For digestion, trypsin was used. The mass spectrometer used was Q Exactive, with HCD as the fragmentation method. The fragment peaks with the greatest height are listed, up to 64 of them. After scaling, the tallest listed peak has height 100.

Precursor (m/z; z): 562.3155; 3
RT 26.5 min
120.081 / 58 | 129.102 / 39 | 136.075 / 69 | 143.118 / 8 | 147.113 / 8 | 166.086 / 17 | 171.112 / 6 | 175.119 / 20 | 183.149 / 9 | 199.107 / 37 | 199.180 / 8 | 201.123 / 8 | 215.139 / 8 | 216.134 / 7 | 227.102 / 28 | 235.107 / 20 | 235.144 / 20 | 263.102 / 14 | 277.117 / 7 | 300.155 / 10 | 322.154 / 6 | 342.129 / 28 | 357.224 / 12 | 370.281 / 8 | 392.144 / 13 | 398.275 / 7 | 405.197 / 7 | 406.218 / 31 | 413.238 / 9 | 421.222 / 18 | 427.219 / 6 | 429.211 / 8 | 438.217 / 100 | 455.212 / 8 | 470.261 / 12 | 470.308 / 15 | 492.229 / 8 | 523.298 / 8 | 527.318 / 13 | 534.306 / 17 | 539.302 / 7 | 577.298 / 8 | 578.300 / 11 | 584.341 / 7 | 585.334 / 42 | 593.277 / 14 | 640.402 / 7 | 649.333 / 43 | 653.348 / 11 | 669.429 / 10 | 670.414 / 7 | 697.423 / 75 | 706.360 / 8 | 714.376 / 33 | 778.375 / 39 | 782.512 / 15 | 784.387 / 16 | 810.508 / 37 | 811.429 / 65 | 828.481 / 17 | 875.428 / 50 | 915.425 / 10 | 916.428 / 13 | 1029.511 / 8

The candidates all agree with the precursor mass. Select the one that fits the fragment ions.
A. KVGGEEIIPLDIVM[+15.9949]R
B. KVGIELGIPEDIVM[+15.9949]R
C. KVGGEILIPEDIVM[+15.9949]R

B, that is, KVGIELGIPEDIVM[+15.9949]R. Matched b and y ions stand at 5 for A, 13 for B and 11 for C.

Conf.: almost certain, 99%
Explained peaks:
ion	m/z
y1+	175.119
internal GIE	300.155
y2+	322.154
internal PED	342.129
y3-CH4SO+	357.224
a4+	370.281
b4+	398.275
y7-CH4SO++	406.218
internal GIEL	413.238
y3+	421.222
y7-H2O++	429.211
y7++	438.217
internal IPED	455.212
y4-CH4SO+	470.308
b5+	527.318
y4+	534.306
y5-CH4SO+	585.334
b6+	640.402
y5+	649.333
a7+	669.429
b7+	697.423
y6-CH4SO+	714.376
y6+	778.375
a8+	782.512
b8+	810.508
y7-CH4SO+	811.429
y7+	875.428
Probable co-eluting peptide: IKLDTVYFLTSKEE, 3+, precursor 562.64. Ions: y3+ 405.197, y4+ 492.229, y5+ 593.277, b6+ 670.414, y6+ 706.360